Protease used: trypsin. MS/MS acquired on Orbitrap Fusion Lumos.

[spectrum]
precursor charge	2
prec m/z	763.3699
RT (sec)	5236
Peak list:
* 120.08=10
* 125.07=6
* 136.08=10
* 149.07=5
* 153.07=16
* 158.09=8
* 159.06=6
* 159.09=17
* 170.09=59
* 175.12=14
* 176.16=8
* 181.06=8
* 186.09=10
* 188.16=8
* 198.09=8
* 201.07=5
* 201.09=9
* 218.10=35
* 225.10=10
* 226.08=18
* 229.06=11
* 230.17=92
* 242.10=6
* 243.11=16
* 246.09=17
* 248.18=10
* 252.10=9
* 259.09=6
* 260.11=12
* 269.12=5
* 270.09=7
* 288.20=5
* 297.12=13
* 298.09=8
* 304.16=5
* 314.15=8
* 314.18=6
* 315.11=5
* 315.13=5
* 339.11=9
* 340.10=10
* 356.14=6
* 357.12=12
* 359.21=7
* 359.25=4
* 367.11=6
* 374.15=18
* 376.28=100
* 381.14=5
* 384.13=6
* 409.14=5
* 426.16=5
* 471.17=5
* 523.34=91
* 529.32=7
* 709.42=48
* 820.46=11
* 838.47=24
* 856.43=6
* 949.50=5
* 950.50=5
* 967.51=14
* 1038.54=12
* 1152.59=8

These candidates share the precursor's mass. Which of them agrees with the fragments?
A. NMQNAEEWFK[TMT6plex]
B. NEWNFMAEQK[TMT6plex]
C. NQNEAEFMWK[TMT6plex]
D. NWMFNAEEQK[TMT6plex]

A

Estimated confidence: near certain
Peak labels:
- 376.28: y1
- 523.34: y2
- 709.42: y3
- 838.47: y4
- 967.51: y5
- 1038.54: y6
- 1152.59: y7
- 246.09: b2
- 374.15: b3
- 359.25: y1-NH3
- 820.46: y4-H2O
- 949.50: y5-H2O
- 229.06: b2-NH3
- 356.14: b3-H2O
- 357.12: b3-NH3
- 471.17: b4-NH3
- 218.10: a2
- 158.09: internal NA-CO
- 186.09: internal NA
- 201.09: internal AE
- 243.11: internal QN
- 259.09: internal EE
- 260.11: internal MQ
- 297.12: internal NAE-H2O
- 314.15: internal QNA
- 315.13: internal NAE
- 120.08: immonium F
- 159.09: immonium W
- 230.17: cleaved tag
- 950.50: y5-H2O M+1